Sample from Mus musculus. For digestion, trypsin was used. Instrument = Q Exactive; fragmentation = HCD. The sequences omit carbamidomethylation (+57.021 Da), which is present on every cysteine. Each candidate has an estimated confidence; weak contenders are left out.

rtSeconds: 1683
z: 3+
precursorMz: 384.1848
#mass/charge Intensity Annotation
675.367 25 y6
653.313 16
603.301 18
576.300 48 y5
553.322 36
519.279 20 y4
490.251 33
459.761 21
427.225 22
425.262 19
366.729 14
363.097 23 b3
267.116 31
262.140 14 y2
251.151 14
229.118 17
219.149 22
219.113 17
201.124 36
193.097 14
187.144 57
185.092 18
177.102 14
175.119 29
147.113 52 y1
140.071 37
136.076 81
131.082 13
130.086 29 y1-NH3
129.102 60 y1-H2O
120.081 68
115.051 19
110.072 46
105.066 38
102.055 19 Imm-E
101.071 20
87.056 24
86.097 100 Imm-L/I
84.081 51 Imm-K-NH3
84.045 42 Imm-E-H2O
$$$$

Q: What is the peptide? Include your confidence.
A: SCDLVGEKDK, probability 99%

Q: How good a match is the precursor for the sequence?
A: Calculated m/z: 384.1851; error: -0.9 ppm.